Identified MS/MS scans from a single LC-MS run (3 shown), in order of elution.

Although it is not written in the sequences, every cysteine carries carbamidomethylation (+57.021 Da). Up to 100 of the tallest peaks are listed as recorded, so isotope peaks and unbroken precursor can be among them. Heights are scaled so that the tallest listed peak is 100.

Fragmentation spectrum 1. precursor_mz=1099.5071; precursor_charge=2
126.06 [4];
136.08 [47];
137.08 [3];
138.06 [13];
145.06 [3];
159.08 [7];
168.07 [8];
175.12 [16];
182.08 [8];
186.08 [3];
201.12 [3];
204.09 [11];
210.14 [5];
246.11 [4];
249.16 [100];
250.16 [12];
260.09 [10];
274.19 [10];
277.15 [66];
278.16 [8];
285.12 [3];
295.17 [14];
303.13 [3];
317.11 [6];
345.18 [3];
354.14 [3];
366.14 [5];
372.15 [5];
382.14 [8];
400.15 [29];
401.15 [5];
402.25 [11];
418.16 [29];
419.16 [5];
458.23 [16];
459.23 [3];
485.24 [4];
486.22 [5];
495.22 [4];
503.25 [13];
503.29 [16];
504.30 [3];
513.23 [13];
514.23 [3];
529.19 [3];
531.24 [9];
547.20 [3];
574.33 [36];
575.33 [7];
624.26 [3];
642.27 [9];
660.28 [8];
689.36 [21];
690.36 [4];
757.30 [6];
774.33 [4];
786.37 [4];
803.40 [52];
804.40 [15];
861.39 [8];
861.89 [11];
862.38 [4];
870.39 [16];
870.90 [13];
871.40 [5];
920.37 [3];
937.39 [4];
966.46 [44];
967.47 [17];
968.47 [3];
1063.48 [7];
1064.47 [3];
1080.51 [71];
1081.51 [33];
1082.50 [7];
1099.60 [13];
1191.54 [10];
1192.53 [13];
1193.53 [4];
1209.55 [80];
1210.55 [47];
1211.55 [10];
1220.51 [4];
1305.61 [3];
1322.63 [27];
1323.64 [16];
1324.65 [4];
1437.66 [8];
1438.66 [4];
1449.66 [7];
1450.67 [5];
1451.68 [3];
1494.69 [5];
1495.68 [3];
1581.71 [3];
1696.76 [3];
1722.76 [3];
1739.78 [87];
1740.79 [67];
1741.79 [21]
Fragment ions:
ion	m/z
y16	1739.78
y10	1209.55
y9	1080.51
y16 isotope	1740.79
y7	803.40
y10 isotope	1210.55
immonium Y	136.08
y8	966.46
y5	574.33
y9 isotope	1081.51
y11	1322.63
y6	689.36
y16 2nd isotope	1741.79
y8 isotope	967.47
y16 2+	870.39
y4	503.29
y11 isotope	1323.64
y1	175.12
y7 isotope	804.40
y16 2+ isotope	870.90
y10-NH3	1192.53
y3	402.25
y16-NH3 2+	861.89
y10 2nd isotope	1211.55
SGD internal	260.09
y2	274.19
y10-H2O	1191.54
y16-H2O 2+	861.39
y12	1437.66
y9-NH3	1063.48
y5 isotope	575.33
y9 2nd isotope	1082.50
TG internal	159.08
GSGD internal	317.11
y16 2+ 2nd isotope	871.40
y13	1494.69
y10-NH3 isotope	1193.53
y16-NH3 2+ isotope	862.38
TGS internal	246.11
y12 isotope	1438.66
y6 isotope	690.36
y11 2nd isotope	1324.65
y7-NH3	786.37
y13 isotope	1495.68
y8 2nd isotope	968.47
immonium Y isotope	137.08
y14	1581.71
TGSG internal	303.13
GS internal	145.06
y4 isotope	504.30
y16-NH3	1722.76
y11-NH3	1305.61
Plausible peptides:
- [Acetyl]-KCKTGSGDIENYNDATQVR | good
PTMs: acetylation on the N-terminus | Formula: C89H144N28O35S | Theoretical neutral mass: 2197.0070 Da | Stretches of unproven order: K1-K3, T4-G5

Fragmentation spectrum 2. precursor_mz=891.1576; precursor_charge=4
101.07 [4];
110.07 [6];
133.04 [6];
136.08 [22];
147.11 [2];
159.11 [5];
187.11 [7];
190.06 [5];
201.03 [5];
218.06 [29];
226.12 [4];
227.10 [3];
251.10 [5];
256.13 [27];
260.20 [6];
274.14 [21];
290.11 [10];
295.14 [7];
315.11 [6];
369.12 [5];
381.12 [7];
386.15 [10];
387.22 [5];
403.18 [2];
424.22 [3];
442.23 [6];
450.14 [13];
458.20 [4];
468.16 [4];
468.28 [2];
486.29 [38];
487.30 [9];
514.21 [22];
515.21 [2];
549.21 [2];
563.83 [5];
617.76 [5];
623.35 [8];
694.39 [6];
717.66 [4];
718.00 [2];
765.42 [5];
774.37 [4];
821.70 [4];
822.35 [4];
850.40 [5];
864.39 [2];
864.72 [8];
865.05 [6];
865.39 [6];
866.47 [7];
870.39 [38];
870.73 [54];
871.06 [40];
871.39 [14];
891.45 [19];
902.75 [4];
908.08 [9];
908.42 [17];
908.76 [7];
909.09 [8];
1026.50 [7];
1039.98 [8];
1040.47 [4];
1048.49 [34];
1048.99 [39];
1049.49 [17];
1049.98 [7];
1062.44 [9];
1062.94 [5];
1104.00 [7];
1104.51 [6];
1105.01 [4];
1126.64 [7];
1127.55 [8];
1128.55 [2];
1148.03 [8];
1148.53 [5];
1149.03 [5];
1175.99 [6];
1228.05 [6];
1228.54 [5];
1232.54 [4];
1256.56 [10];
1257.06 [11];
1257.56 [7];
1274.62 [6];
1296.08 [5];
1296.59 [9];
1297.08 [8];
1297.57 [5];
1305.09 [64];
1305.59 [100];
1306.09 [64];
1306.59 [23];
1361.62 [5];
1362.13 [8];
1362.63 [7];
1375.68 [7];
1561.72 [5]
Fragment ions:
ion	m/z
y23 2+ isotope	1305.59
y23 2+	1305.09
y23 2+ 2nd isotope	1306.09
y23 3+ isotope	870.73
y23 3+ 2nd isotope	871.06
y18 2+ isotope	1048.99
y4	486.29
y23 3+	870.39
y18 2+	1048.49
b2	218.06
SVS-H2O internal	256.13
y23 2+ 3rd isotope	1306.59
PGCAQ internal	514.21
immonium Y	136.08
SVS internal	274.14
y24 3+ isotope	908.42
y18 2+ 2nd isotope	1049.49
y23 3+ 3rd isotope	871.39
b4-H2O	450.14
y22 2+ isotope	1257.06
y22 2+	1256.56
PGCA internal	386.15
y23-NH3 2+	1296.59
y24 3+	908.08
y4 isotope	487.30
y18-NH3 2+	1039.98
y5	623.35
y23-NH3 2+ isotope	1297.08
y24 3+ 3rd isotope	909.09
y10	1127.55
y24 2+ isotope	1362.13
y20 2+	1148.03
y8	866.47
y9	1026.50
y12	1375.68
y24 2+ 2nd isotope	1362.63
SV internal	187.11
y22 2+ 2nd isotope	1257.56
b3	381.12
y24 3+ 2nd isotope	908.76
y19-NH3 2+	1104.00
y2	260.20
immonium H	110.07
y19-NH3 2+ isotope	1104.51
y11	1274.62
PGC internal	315.11
y21 2+	1228.05
y6	694.39
immonium C(cam)	133.04
y21 2+ isotope	1228.54
SSVL internal	387.22
y24 2+	1361.62
SV-CO internal	159.11
y7	765.42
y14	1561.72
YS internal	251.10
y20 2+ isotope	1148.53
a2	190.06
y20 2+ 2nd isotope	1149.03
y23-H2O 2+	1296.08
b4	468.16
b8-H2O	822.35
immonium Q	101.07
y19-NH3 2+ 2nd isotope	1105.01
QP internal	226.12
PE internal	227.10
y1	147.11
PGCAQ internal isotope	515.21
b5-H2O	549.21
y10 isotope	1128.55
y4-H2O	468.28
Plausible peptides:
- GCYSVSSVLPGCAQPWNHGETFTCTAAHPELK | firm
PTMs: only the fixed ones | Formula: C154H229N43O49S3 | Theoretical neutral mass: 3560.5911 Da | Stretches of unproven order: G1-C2, V5-V8, A13-Q14, P15-H18, G19-E20, P29-E30

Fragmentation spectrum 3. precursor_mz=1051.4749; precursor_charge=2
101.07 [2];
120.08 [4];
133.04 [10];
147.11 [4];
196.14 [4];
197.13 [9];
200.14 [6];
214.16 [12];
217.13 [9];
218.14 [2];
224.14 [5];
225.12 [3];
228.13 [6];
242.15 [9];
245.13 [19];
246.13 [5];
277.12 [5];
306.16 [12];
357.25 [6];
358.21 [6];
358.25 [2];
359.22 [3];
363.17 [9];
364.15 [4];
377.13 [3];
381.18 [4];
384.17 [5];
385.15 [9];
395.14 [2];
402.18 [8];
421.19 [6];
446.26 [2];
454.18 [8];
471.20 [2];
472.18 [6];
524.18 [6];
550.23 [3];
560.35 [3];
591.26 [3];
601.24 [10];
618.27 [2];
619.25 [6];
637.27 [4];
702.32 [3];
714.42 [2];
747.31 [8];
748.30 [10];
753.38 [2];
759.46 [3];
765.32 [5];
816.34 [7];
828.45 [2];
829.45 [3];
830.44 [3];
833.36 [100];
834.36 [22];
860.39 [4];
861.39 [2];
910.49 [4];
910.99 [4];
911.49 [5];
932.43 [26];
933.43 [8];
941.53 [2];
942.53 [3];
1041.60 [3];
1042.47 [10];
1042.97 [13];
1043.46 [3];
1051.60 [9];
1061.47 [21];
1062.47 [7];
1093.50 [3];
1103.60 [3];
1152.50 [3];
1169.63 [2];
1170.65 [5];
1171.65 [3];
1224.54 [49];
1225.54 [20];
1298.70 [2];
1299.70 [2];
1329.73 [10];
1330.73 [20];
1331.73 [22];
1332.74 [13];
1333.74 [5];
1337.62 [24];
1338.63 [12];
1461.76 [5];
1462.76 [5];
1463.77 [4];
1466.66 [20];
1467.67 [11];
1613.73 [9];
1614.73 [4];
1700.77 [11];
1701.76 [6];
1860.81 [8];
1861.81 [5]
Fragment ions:
ion	m/z
y6	833.36
y9	1224.54
y7	932.43
y10	1337.62
y6 isotope	834.36
y8	1061.47
y9 isotope	1225.54
y11	1466.66
precursor-H2O 2+ isotope	1042.97
y2	306.16
y10 isotope	1338.63
a2	214.16
y13	1700.77
y11 isotope	1467.67
precursor-H2O 2+	1042.47
immonium C(cam)	133.04
b6-NH3	748.30
y12	1613.73
b2	242.15
VP internal	197.13
b3-NH3	385.15
y14	1860.81
y7 isotope	933.43
b3	402.18
b6-H2O	747.31
y6-NH3	816.34
y8 isotope	1062.47
b5-NH3	619.25
y13 isotope	1701.76
CSFQ[Deamidated] internal	524.18
b4-NH3	472.18
y3	421.19
y14 isotope	1861.81
b2-H2O	224.14
b3-H2O	384.17
b6	765.32
FQ[Deamidated] internal	277.12
immonium F	120.08
y12 isotope	1614.73
SFQ[Deamidated] internal	364.15
b7-H2O	860.39
b2-NH3	225.12
precursor-H2O 2+ 2nd isotope	1043.46
b9-H2O	1152.50
y4	550.23
CSF-H2O internal	377.13
b4-H2O	471.20
CSF internal	395.14
a1	101.07
b7-NH3	861.39
b5-H2O	618.27
Plausible peptides:
- QLCSFQ[Deamidated]IYEVPWEDRM | firm
PTMs: deamidation on Q6 | Formula: C94H136N22O29S2 | Theoretical neutral mass: 2100.9285 Da | Stretches of unproven order: Q1-L2, P11-W12, R15-M16

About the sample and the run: This sample is of Homo sapiens origin. Saliva lysed in guanidine/TCEP/chloroacetamide, heated, sonicated, digested with LysC and trypsin, C18 Sep-Pak desalted; 2 h nano-LC on 50 cm C18 column, Q Exactive HF, positive mode, top12 DDA HCD. For these spectra the fragmentation method was HCD.